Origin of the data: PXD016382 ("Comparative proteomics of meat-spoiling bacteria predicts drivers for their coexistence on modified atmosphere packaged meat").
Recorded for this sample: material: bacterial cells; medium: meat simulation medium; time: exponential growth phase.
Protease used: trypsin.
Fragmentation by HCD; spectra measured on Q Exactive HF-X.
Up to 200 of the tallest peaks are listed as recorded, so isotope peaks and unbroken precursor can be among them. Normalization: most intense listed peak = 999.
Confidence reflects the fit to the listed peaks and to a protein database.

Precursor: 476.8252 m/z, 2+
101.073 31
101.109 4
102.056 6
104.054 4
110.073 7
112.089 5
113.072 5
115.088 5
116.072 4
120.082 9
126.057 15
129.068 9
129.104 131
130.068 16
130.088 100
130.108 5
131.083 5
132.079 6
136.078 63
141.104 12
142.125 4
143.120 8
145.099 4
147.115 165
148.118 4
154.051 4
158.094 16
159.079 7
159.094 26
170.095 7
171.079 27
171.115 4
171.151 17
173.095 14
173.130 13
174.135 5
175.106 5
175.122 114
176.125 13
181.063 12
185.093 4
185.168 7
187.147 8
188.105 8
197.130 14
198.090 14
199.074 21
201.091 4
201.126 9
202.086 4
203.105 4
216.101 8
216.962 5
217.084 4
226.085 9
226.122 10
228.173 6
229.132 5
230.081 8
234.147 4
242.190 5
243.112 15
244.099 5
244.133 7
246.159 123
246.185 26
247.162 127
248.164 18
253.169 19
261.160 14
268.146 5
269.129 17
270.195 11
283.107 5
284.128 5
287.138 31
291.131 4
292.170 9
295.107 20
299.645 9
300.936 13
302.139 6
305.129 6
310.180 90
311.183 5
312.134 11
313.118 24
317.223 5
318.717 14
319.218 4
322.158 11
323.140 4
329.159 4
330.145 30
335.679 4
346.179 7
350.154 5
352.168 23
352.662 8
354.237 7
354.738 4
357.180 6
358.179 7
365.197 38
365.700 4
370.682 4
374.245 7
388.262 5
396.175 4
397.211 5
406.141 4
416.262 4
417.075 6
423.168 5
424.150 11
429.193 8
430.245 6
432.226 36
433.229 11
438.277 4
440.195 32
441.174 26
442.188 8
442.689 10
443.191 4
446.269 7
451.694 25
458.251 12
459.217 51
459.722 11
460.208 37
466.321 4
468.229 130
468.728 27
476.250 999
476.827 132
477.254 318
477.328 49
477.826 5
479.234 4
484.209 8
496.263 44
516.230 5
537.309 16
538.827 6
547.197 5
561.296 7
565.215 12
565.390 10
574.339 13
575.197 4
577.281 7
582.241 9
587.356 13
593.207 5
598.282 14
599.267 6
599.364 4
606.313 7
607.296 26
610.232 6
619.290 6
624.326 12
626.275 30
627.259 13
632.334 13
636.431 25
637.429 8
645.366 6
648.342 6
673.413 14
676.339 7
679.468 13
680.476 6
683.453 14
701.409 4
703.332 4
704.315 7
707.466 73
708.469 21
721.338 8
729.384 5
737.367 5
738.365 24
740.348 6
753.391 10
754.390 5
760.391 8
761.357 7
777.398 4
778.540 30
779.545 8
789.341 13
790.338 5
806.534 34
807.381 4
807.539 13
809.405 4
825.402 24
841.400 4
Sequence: IRPVVAAVK
Certainty: 95%
Lower-ranked matches: n/a
Formula: C44H81N13O10; Precursor error: +13.5 ppm; Observed mass: 951.636 Da
Annotated peaks: 101.109: imm K | 112.089: imm R-NH3 | 129.104: y1-H2O | 130.088: y1-NH3 | 130.108: y1-H2O isotope | 147.115: y1 | 148.118: y1 isotope | 228.173: y2-H2O | 246.185: y2 | 253.169: b2-NH3 | 270.195: b2 | 317.223: y3 | 318.717: b6++ | 319.218: b6++ isotope | 354.237: b7++ | 354.738: b7++ isotope | 388.262: y4 | 466.321: b4 | 476.827: precursor++ | 477.328: precursor++ isotope | 477.826: precursor++ 2nd isotope | 565.390: b5 | 636.431: b6 | 637.429: b6 isotope | 679.468: a7 | 680.476: a7 isotope | 683.453: y7 | 707.466: b7 | 708.469: b7 isotope | 778.540: a8 | 779.545: a8 isotope | 806.534: b8 | 807.539: b8 isotope